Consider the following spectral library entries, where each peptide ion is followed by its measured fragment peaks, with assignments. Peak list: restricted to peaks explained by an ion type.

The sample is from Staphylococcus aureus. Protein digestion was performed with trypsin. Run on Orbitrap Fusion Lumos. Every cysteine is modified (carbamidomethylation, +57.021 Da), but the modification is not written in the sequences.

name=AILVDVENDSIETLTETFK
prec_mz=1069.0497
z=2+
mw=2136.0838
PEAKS
mass=120.08;height=8 = imm F
mass=129.10;height=7 = y1-H2O
mass=147.11;height=8 = y1
mass=157.13;height=42 = a2
mass=185.13;height=100 = b2
mass=185.16;height=19 = int. LV-CO
mass=187.11;height=11 = int. VD-CO
mass=199.18;height=6 = int. IL-CO
mass=213.16;height=11 = int. LV
mass=215.10;height=9 = int. VD
mass=227.18;height=6 = int. IL
mass=229.12;height=7 = int. VE
mass=294.18;height=9 = y2
mass=298.21;height=94 = b3
mass=314.17;height=6 = int. VDV
mass=328.19;height=48 = int. LVD
mass=395.23;height=17 = y3
mass=397.28;height=9 = b4
mass=458.19;height=8 = int. DVEN
mass=506.26;height=7 = y4-H2O
mass=512.31;height=21 = b5
mass=524.27;height=17 = y4
mass=611.38;height=9 = b6
mass=625.32;height=59 = y5
mass=738.40;height=20 = y6
mass=839.45;height=46 = y7
mass=950.48;height=14 = y8-H2O
mass=968.49;height=76 = y8
mass=1081.57;height=14 = y9
mass=1168.61;height=62 = y10
mass=1265.63;height=7 = y11-H2O
mass=1283.63;height=22 = y11
mass=1397.68;height=75 = y12
mass=1508.71;height=9 = y13-H2O
mass=1526.72;height=92 = y13
mass=1625.79;height=19 = y14
mass=1740.81;height=53 = y15
$$$$
Confidence in the match: confident, 99%

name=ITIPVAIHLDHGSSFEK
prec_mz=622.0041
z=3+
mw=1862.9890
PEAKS
mass=110.07;height=3 = imm H
mass=129.10;height=4 = y1-H2O
mass=147.11;height=4 = y1
mass=185.13;height=3 = int. AI
mass=187.14;height=10 = a2
mass=197.13;height=21 = b2-H2O
mass=211.14;height=5 = int. IP
mass=215.14;height=18 = b2
mass=268.17;height=12 = int. PVA
mass=310.21;height=9 = b3-H2O
mass=322.19;height=3 = int. AIH
mass=381.25;height=7 = int. IPVA
mass=518.31;height=5 = int. PVAIH
mass=720.37;height=6 = y13^2
mass=759.89;height=4 = y14-H2O^2
mass=791.37;height=14 = y7
mass=816.93;height=4 = y15-NH3^2
mass=825.42;height=5 = y15^2
mass=906.40;height=11 = y8
mass=1019.48;height=18 = y9
mass=1156.53;height=44 = y10
mass=1340.66;height=24 = y12
mass=1439.74;height=5 = y13
mass=1536.78;height=100 = y14
$$$$
Confidence in the match: confident, 99%